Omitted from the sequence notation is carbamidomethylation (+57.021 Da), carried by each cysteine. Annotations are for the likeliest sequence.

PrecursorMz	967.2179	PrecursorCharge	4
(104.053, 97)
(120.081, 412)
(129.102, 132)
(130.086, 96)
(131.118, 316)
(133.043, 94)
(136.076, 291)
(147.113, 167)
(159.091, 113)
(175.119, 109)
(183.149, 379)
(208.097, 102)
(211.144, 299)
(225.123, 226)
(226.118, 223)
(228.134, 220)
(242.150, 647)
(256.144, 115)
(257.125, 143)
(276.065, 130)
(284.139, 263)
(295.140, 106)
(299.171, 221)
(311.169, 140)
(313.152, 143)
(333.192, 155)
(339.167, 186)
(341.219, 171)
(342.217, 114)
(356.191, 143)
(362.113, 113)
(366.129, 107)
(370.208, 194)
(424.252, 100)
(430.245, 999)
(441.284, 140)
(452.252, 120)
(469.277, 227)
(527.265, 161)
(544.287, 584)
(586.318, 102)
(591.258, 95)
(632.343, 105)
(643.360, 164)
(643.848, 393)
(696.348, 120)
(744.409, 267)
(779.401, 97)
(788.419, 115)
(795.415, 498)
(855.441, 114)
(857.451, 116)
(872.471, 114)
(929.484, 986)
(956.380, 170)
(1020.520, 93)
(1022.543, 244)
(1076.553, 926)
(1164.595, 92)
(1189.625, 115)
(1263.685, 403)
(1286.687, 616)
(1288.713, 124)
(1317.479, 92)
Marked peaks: y1 +K = 147.113 | y2 +W = 333.192 | y3 +P = 430.245 | y4 +N = 544.287 | y5 +V = 643.360 | y6 +T = 744.409 | y7 +Q = 872.471 | y8 +G = 929.484 | y9 +F = 1076.553 | y10 +L = 1189.625 | y11 +P = 1286.687 | y11++ = 643.848 | b2 +LQ = 242.150 | b3 +G = 299.171 | b4 +A = 370.208 | b5 +V = 469.277 | b12 = 1263.685 | b12++ = 632.343 | b15++ +PQS = 788.419 | y1-H2O = 129.102 | y1-NH3 = 130.086 | y4-NH3 = 527.265 | y7-NH3 = 855.441 | y10-H2O++ = 586.318 | b2-NH3 = 225.123 | b5-NH3 = 452.252 | a5 = 441.284 | internal-PL-CO = 183.149 | internal-PL = 211.144 | internal-PQ = 226.118 | internal-GAV = 228.134 | internal-PW-CO = 256.144 | internal-QGA = 257.125 | internal-DC = 276.065 | internal-PW = 284.139 | internal-PQS-H2O = 295.140 | internal-NVP = 311.169 | internal-PQS = 313.152 | internal-QGAV = 356.191 | internal-CSN = 362.113 | internal-SYD = 366.129 | internal-PQSMF = 591.258 | internal-PFVHTN = 696.348 | M immonium = 104.053 | F immonium = 120.081 | C(cam) immonium = 133.043 | Y immonium = 136.076 | W immonium = 159.091
Leading candidate: LQGAVPFVHTNVPQSMFSYDCSNPLFGQTVNPWK (99%)
Mods: only the fixed ones
Formula: C176H257N45O50S2
Calculated mass: 3864.8392 Da
Precursor error: +0.8 ppm
Backbone bonds with an ion: 17 of 33
Protein match: Fatty-acid amide hydrolase 1 (FAAH, O00519)

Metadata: Sampled organism(s): Homo sapiens. The sample: material: ejaculated spermatozoa. Digestion was done with trypsin. Dissociation method: HCD.